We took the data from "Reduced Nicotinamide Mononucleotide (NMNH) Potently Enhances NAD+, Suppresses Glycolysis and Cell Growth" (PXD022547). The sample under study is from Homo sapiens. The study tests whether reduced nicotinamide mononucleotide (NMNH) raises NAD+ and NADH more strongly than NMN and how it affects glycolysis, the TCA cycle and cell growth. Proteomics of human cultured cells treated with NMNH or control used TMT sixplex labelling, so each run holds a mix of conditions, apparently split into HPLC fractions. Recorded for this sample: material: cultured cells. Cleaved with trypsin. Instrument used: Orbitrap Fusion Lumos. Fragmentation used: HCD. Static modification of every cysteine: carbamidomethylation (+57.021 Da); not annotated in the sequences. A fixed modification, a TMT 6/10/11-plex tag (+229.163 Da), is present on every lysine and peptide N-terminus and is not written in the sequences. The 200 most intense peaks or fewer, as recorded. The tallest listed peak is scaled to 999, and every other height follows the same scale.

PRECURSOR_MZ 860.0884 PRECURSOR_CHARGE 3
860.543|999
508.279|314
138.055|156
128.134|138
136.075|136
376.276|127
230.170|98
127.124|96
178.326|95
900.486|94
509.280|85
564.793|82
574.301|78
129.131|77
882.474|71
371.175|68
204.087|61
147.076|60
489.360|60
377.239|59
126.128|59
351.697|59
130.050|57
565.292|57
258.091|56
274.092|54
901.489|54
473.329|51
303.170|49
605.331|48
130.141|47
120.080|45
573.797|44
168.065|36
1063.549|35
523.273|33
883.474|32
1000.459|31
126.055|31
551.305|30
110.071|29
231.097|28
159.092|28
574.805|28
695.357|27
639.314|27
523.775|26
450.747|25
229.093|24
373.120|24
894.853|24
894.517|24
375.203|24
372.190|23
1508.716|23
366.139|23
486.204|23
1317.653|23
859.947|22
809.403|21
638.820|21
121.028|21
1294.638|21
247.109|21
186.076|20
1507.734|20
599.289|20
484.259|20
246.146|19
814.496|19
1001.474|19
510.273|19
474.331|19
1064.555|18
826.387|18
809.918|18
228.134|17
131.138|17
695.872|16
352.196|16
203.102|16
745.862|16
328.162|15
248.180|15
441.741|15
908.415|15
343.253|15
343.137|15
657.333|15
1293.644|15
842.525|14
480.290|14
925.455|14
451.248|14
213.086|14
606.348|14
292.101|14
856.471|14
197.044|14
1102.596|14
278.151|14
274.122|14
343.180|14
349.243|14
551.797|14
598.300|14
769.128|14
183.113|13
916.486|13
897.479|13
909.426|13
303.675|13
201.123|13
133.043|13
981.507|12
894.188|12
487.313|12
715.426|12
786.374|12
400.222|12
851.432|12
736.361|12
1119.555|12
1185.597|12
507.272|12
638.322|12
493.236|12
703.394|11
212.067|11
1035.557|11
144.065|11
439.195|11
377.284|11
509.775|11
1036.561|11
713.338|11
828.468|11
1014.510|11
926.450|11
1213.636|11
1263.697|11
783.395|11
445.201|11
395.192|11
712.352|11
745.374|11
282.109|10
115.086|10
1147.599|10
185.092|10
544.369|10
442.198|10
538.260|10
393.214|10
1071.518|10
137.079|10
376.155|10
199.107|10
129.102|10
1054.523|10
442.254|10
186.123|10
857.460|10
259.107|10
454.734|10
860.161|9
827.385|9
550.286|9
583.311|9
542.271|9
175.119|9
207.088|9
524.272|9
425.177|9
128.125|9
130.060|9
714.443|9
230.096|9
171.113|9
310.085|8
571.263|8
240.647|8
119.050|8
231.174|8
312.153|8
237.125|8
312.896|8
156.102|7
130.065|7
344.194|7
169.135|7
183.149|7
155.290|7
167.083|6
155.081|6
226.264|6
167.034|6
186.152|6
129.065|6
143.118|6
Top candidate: FMPPPTYTEVDPCILNNNVQ
Est. probability: 0.90
Elemental formula: C112[13C]4H177N26[15N]O35S2; Mass error: -0.5 ppm; Backbone bonds with an ion: 9 of 19; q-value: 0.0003; From protein: Thioredoxin-interacting protein (TXNIP, Q9H3M7); Protein positions: 372-391; Protein's organism: Homo sapiens; Residues whose order the peaks leave open: P4-T6, T8-E9, V10-D11, P12-N18
Peak labels:
508.279,b2
128.134,tag reporter
136.075,Imm-Y
230.170,whole tag
127.124,tag reporter
900.486,b6
509.280,b2 M+1
129.131,tag reporter
882.474,b6-H2O
371.175,int(PCI)
147.076,y1
377.239,b1
126.128,tag reporter
901.489,b6 M+1
605.331,b3
130.141,tag reporter
120.080,Imm-F
1063.549,b7
883.474,b6-H2O M+1
373.120,int(DPC)
486.204,int(DPCI)
1294.638,b9 M+1
1507.734,b11
484.259,int(PCIL)
246.146,y2
1064.555,b7 M+1
228.134,y2-H2O
131.138,tag reporter
328.162,int(NNV)
343.137,int(NNN)
1293.644,b9
349.243,a1
598.300,int(PCILN)
133.043,Imm-C(cam)
1035.557,a7
1036.561,a7 M+1
393.214,int(PPPT)
1071.518,y9
137.079,Imm-Y M+1
128.125,tag reporter
231.174,whole tag M+1
312.153,int(VDP)
129.065,y1-H2O